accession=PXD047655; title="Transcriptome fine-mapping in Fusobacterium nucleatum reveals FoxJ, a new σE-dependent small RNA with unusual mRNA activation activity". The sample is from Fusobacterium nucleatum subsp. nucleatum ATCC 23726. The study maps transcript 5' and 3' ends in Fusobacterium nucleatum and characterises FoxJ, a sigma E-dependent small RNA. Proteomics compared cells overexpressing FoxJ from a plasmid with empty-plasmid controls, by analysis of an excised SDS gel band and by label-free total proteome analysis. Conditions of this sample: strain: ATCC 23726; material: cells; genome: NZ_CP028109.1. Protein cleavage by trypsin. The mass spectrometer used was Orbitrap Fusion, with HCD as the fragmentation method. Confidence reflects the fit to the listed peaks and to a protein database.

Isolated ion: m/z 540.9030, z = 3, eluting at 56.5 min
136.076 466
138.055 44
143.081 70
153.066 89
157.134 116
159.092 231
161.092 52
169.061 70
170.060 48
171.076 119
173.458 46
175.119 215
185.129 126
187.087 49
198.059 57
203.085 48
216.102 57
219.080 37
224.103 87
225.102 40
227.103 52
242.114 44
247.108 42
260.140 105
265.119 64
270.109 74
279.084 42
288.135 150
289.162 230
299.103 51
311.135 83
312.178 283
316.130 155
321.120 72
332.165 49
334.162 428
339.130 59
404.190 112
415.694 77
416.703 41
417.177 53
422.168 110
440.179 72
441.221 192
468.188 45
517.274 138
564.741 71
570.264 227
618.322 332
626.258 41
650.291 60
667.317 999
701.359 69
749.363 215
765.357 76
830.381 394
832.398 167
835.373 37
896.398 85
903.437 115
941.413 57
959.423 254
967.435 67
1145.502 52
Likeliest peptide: EGTSTWEYPEEHR (99%)
Mods: none; Elemental formula: C70H97N19O26; Calculated monoisotopic mass: 1619.6852 Da; Bonds covered: 8 of 12; Taxon: Fusobacterium nucleatum
Annotation:
136.08: immonium Y
159.09: immonium W
169.06: b2-H2O
175.12: y1
227.10: int(PE)
260.14: int(TW-CO)
270.11: b3-H2O
288.14: int(TW)
312.18: y2
316.13: int(WE)
334.16: y5++
415.69: y6++
417.18: int(TWE)
441.22: y3
564.74: y8-NH3++
570.26: y4
650.29: y5-NH3
667.32: y5
830.38: y6
941.41: y7-H2O
959.42: y7
1145.50: y8
Probably mixed in: IAM[Oxidation]MTLDGGR (2+), giving b2 185.13, y3 289.16, b3 332.17, y4 404.19, y5 517.27, y6 618.32, y7 749.36, y8 896.40, y9 967.44